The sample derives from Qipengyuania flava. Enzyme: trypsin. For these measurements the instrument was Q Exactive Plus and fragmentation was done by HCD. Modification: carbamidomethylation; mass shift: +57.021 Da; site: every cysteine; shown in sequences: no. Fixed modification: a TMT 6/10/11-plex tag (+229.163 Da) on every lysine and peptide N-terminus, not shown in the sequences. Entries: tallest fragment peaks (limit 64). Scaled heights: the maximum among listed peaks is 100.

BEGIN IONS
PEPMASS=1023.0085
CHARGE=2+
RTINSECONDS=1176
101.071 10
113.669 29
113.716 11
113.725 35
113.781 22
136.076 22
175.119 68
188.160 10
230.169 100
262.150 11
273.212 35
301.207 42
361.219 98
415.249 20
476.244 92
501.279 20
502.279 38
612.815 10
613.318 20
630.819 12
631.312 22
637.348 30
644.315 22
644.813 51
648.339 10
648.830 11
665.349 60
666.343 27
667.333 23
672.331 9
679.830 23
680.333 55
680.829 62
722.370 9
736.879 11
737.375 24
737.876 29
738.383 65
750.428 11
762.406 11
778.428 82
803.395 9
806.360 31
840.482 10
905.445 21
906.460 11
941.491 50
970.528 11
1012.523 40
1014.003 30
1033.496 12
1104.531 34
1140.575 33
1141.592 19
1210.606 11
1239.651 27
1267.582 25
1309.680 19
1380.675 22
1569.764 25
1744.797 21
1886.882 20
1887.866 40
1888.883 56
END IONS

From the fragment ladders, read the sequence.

Precursor record: m/z 1023.0085 | charge 2+ | neutral mass 2044.002 Da.

y series | from C-terminus | start H2O + H+ (19.018):
y1 175.119: +156.101 = R
y2 262.150: +87.031 = S
y3 361.219: +99.069 = V
y4 476.244: +115.025 = D
y(n) 806.360: +330.116 = residues not identified by this step
y(n) 1033.496: +227.136 = a gap that could be A + R, or L/I + N, or Q + V
y(n) 1104.531: +71.035 = A
y(n) 1267.582: +163.051 = Y
y(n) 1380.675: +113.093 = L/I
y(n) 1744.797: +364.122 = residues not identified by this step
Subtract the last y ion from the whole peptide (MH+): 300.21 = A with the terminal +229.16

The b-ion series, read from the N-terminus, with a start of 1.007 (one proton):
b1 301.207: +300.200 = A with the terminal +229.16
b(n) 415.249: +114.042 = a gap consistent with N, or G + G
b(n) 502.279: +87.030 = S
b(n) 665.349: +163.070 = Y
b(n) 778.428: +113.079 = L/I
b(n) 941.491: +163.063 = Y
b(n) 1012.523: +71.032 = A
b(n) 1140.575: +128.052 = Q
b(n) 1239.651: +99.076 = V
b(n) 1569.764: +330.113 = residues not identified by this step

Together the steps give A<gap 114.042>SYLYAQV<gap 330.113>DVSR, with each open stretch written as its mass. Leu and Ile weigh the same, so both are written L.

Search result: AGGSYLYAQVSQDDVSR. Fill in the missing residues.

GG accounts for the 114.042 gap (calc. 114.043).
SQD accounts for the 330.113 gap (calc. 330.118).
Its calculated mass is 2044.006 Da, and the precursor gives 2044.002.

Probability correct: 0.99
Assigned peaks:
m/z 230.169: intact tag
m/z 361.219: y3
m/z 476.244: y4
m/z 778.428: b6
m/z 175.119: y1
m/z 665.349: b5
m/z 941.491: b7
m/z 301.207: b1
m/z 1012.523: b8
m/z 502.279: b4
m/z 273.212: a1
m/z 1104.531: y10
m/z 1140.575: b9
m/z 806.360: y7
m/z 637.348: a5
m/z 1014.003: p-H2O^2+
m/z 1239.651: b10
m/z 1569.764: b13
m/z 1267.582: y11
m/z 1380.675: y12
m/z 136.076: imm(Y)
m/z 1744.797: y16
m/z 415.249: b3
m/z 1309.680: b11-NH3
m/z 1033.496: y9
m/z 262.150: y2
m/z 750.428: a6
m/z 101.071: imm(Q)